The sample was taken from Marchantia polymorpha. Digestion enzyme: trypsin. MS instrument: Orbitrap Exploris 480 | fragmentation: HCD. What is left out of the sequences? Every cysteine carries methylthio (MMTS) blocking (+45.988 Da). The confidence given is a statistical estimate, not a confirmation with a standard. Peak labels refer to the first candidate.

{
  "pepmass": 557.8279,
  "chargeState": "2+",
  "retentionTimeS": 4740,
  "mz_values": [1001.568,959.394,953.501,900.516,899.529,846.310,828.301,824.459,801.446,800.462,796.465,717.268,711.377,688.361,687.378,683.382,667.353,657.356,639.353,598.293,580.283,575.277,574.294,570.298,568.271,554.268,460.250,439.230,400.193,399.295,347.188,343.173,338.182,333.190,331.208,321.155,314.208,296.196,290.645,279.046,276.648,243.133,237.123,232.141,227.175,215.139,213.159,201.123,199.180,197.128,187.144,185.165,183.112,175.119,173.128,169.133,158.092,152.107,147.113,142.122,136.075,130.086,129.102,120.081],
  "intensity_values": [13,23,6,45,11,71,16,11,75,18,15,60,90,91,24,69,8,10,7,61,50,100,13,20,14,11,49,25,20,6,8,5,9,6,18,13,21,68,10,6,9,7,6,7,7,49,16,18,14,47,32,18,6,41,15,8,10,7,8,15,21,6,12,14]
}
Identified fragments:
- y(1) +R, 175.12
- y(2) +G, 232.14
- y(3) +V, 331.21
- y(4) +E, 460.25
- y(5) +N(+0.98), 575.28
- y(6) +L, 688.36
- y(7) +L, 801.45
- y(8) +V, 900.52
- y(9) +T, 1001.57
- b(2) +LT, 215.14
- b(3) +V, 314.21
- y(1)-NH3, 158.09
- b(2)-H2O, 197.13
- b(3)-H2O, 296.20
- a(2), 187.14
- int TV-CO, 173.13
- int TV-H2O, 183.11
- int VL-CO, 185.17
- int LL-CO, 199.18
- int TV, 201.12
- int VL, 213.16
- int LL, 227.18
Sequence: LTVLLN(+0.98)EVGR
Conf.: confident, 99%
Monoisotopic mass: 1113.6394 Da
Error: +1.7 ppm
Share of listed intensity explained: 48%
Bond coverage: 9 of 9